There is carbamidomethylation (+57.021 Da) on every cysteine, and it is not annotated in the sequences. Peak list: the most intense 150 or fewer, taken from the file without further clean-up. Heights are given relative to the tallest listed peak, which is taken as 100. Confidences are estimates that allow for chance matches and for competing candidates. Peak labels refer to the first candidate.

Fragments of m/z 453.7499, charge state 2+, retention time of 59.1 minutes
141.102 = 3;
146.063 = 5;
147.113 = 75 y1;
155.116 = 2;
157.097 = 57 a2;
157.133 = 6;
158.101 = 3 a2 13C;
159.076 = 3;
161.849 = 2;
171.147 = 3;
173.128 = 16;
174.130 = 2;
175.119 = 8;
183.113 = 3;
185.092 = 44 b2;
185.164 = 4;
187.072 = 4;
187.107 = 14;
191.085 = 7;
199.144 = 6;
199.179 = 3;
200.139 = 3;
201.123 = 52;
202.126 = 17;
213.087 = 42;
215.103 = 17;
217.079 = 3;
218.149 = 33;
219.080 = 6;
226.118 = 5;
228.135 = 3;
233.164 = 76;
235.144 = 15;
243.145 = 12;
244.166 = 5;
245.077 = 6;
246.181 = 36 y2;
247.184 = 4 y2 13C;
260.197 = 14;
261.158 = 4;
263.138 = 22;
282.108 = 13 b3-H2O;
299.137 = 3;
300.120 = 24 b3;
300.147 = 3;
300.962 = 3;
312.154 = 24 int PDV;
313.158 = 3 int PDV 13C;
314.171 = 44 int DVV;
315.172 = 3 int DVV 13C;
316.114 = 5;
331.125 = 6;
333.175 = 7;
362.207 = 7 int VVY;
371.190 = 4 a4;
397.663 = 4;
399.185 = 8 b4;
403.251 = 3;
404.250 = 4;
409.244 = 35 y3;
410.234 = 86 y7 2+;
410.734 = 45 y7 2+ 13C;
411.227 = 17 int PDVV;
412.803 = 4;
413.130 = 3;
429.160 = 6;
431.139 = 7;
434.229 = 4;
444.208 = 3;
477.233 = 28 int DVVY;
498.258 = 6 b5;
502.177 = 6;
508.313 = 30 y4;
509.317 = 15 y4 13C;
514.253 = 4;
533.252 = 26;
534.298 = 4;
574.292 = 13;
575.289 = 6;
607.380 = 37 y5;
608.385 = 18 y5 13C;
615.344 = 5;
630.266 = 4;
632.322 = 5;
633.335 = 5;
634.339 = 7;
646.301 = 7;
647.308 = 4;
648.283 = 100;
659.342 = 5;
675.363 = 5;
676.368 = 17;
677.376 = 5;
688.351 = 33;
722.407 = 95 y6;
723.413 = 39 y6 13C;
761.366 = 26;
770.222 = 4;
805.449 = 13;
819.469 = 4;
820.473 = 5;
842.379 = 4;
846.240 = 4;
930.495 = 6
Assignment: SPDVVYVK (99%)
Modifications: none
Formula: C42H67N9O13
Monoisotopic mass: 905.4858 Da
Precursor mass error: -0.6 ppm
Matched intensity: 50%
Bonds covered: 7 of 7
From protein: Riboflavin biosynthesis protein RibD (B9G79_01785, A0A1Z3N4P9)
Protein positions: 292-299
Order not shown by the fragments: none

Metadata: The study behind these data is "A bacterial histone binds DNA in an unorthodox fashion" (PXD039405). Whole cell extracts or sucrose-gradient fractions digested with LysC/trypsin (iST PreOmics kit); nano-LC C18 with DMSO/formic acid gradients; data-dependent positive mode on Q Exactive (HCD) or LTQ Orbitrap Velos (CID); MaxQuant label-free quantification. Conditions of this sample: organism: Bdellovibrio bacteriovorus; material: cells; extract: whole cell extract; method: Q Exactive, HCD, 120 min gradient. The digestion used trypsin. Fragmented using HCD.